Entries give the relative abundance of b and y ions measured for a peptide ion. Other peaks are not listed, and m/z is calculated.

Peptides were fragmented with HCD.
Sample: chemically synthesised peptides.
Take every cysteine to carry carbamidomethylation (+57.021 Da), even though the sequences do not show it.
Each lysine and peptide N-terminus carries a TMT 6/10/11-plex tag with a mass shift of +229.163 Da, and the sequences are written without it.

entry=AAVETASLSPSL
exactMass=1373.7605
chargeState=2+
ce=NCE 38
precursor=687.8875
132.102 (9) "y1"
219.134 (38) "y2"
301.207 (53) "b1"
316.187 (100) "y3"
372.244 (73) "b2"
403.219 (13) "y4"
471.313 (34) "b3"
600.355 (50) "b4"
701.403 (40) "b5"
772.440 (46) "b6"
859.472 (77) "b7"
972.556 (17) "b8"
1059.588 (26) "b9"

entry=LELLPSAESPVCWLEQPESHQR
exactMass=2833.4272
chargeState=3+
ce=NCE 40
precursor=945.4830
175.119 (7) "y1"
303.178 (6) "y2"
343.254 (9) "b1"
377.186 (1) "y6(2+)"
440.236 (5) "y3"
472.297 (33) "b2"
527.268 (18) "y4"
585.381 (57) "b3"
656.311 (3) "y5"
698.465 (100) "b4"
753.364 (38) "y6"
795.518 (2) "b5"
881.422 (14) "y7"
953.587 (9) "b7"
1010.465 (21) "y8"
1082.630 (14) "b8"
1123.549 (18) "y9"
1125.534 (1) "y19(2+)"
1169.661 (16) "b9"
1309.628 (11) "y10"
1365.783 (2) "b11"
1469.659 (10) "y11"
1568.727 (3) "y12"
1665.780 (4) "y13"

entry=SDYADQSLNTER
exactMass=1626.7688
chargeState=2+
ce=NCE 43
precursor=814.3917
175.119 (100) "y1"
304.162 (15) "y2"
317.202 (24) "b1"
405.209 (10) "y3"
432.229 (98) "b2"
519.252 (7) "y4"
595.292 (29) "b3"
632.336 (5) "y5"
666.330 (24) "b4"
719.368 (6) "y6"
781.357 (48) "b5"
847.427 (30) "y7"
909.415 (12) "b6"
962.454 (3) "y8"
996.447 (10) "b7"
1033.491 (4) "y9"
1109.531 (2) "b8"
1196.554 (10) "y10"
1311.581 (1) "y11"

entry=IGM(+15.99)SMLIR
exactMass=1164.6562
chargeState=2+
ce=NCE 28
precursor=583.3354
175.119 (100) "y1"
343.254 (50) "b1"
634.343 (8) "b4"
765.384 (17) "b5"
766.395 (8) "y6"
823.416 (25) "y7"
878.468 (33) "b6"
991.552 (25) "b7"

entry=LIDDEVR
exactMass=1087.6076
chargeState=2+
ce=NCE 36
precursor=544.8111
175.119 (50) "y1"
274.187 (100) "y2"
343.254 (25) "b1"
403.230 (44) "y3"
456.338 (15) "b2"
518.257 (43) "y4"
571.365 (39) "b3"
633.284 (7) "y5"
686.392 (79) "b4"
746.368 (18) "y6"
815.435 (76) "b5"
914.503 (14) "b6"

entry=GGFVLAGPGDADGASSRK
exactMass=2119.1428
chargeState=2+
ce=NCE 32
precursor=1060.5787
287.192 (5) "b1"
344.213 (3) "b2"
376.276 (28) "y1"
491.282 (27) "b3"
590.350 (44) "b4"
619.409 (3) "y3"
645.336 (3) "y11(2+)"
673.847 (5) "y12(2+)"
703.434 (42) "b5"
709.365 (5) "y13(2+)"
774.471 (44) "b6"
777.478 (3) "y5"
815.442 (6) "y15(2+)"
831.493 (25) "b7"
834.500 (100) "y6"
872.944 (4) "b17(2+)"
888.976 (3) "y16(2+)"
917.486 (4) "y17(2+)"
949.526 (4) "y7"
1020.564 (67) "y8"
1100.594 (41) "b10"
1192.612 (4) "y10"
1286.658 (53) "b12"
1289.665 (21) "y11"
1346.686 (42) "y12"
1417.723 (30) "y13"
1530.807 (18) "y14"
1629.876 (6) "y15"
1744.882 (6) "b17"

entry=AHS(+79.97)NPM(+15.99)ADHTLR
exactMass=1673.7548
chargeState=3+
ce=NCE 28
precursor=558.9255
175.119 (9) "y1"
263.658 (4) "y4(2+)"
288.203 (3) "y2"
301.207 (2) "b1"
321.172 (1) "y5(2+)"
356.690 (2) "y6(2+)"
360.157 (10) "b4(2+)"
389.251 (4) "y3"
408.684 (4) "b5(2+)"
430.208 (1) "y7(2+)"
438.266 (9) "b2"
478.735 (100) "y8(2+)"
482.201 (12) "b6(2+)"
517.720 (4) "b7(2+)"
535.756 (11) "y9(2+)"
575.234 (6) "b8(2+)"
641.337 (8) "y5"
643.763 (2) "b9(2+)"
712.374 (16) "y6"
719.307 (6) "b4"
859.409 (4) "y7"
956.462 (6) "y8"

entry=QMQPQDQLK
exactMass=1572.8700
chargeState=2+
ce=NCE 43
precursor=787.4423
358.229 (100) "b1"
376.276 (45) "y1"
489.269 (53) "b2"
489.360 (19) "y2"
617.328 (40) "b3"
617.418 (18) "y3"
732.445 (9) "y4"
842.439 (3) "b5"
860.504 (3) "y5"
957.557 (18) "y6"
1085.525 (2) "b7"

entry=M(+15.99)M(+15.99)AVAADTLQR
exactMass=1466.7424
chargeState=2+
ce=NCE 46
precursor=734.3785
175.119 (65) "y1"
303.178 (9) "y2"
377.206 (6) "b1"
416.262 (14) "y3"
517.309 (100) "y4"
595.278 (3) "b3"
632.336 (6) "y5"
694.347 (2) "b4"
703.373 (5) "y6"
765.384 (2) "b5"
774.410 (10) "y7"
873.479 (8) "y8"
944.516 (18) "y9"

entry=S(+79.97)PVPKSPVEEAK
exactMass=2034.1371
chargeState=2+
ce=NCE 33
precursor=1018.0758
376.276 (19) "y1"
397.169 (50) "b1"
447.313 (21) "y2"
576.355 (13) "y3"
593.290 (33) "b3"
705.398 (7) "y4"
721.935 (100) "y9(2+)"
730.402 (2) "b9(2+)"
771.469 (2) "y10(2+)"
794.923 (1) "b10(2+)"
804.466 (1) "y5"
819.995 (79) "y11(2+)"
830.442 (2) "b11(2+)"
901.519 (21) "y6"
988.551 (15) "y7"
1047.600 (2) "b5"
1442.862 (20) "y9"
1638.983 (6) "y11"